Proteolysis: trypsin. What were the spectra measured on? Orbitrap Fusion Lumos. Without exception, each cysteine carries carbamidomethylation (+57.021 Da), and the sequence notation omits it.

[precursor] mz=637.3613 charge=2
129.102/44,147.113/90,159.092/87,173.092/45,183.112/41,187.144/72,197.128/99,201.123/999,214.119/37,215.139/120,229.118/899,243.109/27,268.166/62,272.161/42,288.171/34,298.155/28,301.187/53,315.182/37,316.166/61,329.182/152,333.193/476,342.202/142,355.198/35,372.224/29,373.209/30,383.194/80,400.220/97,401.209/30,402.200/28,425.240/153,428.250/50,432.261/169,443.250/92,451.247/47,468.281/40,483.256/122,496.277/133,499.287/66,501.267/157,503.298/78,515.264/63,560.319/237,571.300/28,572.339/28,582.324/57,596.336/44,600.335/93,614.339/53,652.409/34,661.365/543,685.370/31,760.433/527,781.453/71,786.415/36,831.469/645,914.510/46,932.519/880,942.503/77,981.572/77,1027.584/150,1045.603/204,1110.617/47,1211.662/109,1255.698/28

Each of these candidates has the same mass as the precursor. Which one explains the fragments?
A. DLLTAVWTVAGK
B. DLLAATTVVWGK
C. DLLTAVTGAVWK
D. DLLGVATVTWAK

C, that is, DLLTAVTGAVWK.

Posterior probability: 0.99
Peak assignments: 129.102 (y1-H2O), 147.113 (y1), 159.092 (imm(W)), 173.092 (internal TA), 187.144 (internal LT-CO), 197.128 (internal LT-H2O), 201.123 (a2), 215.139 (internal LT), 229.118 (b2), 272.161 (internal TAV), 315.182 (y2-H2O), 316.166 (y2-NH3), 329.182 (internal AVTG), 333.193 (y2), 342.202 (b3), 373.209 (internal TAVT), 425.240 (b4-H2O), 432.261 (y3), 443.250 (b4), 496.277 (b5-H2O), 503.298 (y4), 560.319 (y5), 661.365 (y6), 760.433 (y7), 831.469 (y8), 914.510 (y9-H2O), 932.519 (y9), 1027.584 (y10-H2O), 1045.603 (y10)